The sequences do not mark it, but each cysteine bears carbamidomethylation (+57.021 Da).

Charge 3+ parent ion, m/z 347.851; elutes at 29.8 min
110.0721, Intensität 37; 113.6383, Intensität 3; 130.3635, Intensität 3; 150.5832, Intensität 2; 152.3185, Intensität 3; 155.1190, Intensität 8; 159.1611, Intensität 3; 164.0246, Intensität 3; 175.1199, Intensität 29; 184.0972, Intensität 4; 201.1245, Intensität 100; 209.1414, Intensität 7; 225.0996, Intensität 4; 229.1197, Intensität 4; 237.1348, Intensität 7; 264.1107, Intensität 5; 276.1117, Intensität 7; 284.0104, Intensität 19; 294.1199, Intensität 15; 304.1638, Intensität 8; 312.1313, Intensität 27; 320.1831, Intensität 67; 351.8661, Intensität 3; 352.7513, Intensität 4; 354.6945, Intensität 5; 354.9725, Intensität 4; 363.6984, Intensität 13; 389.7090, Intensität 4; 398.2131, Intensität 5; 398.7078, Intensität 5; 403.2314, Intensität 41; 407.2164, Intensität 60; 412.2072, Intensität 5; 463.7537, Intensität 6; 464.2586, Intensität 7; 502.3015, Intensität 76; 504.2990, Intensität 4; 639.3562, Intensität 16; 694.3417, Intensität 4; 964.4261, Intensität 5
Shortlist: {"N[+0.9840]LSSHVVER": "99%"}
Modified residues: deamidation on N1
Elemental formula: C43H72N14O16
Calculated mass: 1040.5251 Da
Explained intensity: 84%
Source protein: Zinc finger protein 670 (ZNF670, Q9BS34)
Residues: 62-70
Taxon: Homo sapiens
Neutral mass: 1040.531 Da
Interpreted peaks: {"175.1199": "y1", "304.1638": "y2", "403.2314": "y3", "502.3015": "y4", "639.3562": "y5", "320.1831": "y5++", "363.6984": "y6++", "407.2164": "y7++", "463.7537": "y8++", "229.1197": "b2", "354.6945": "y6-H2O++", "398.2131": "y7-H2O++", "398.7078": "y7-NH3++", "201.1245": "a2", "209.1414": "internal HV-CO", "225.0996": "internal SH", "237.1348": "internal HV", "294.1199": "internal SSH-H2O", "312.1313": "internal SSH", "110.0721": "immonium H"}

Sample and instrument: Sample origin: Homo sapiens. Peptides were generated by digestion with trypsin. Fragmentation = HCD.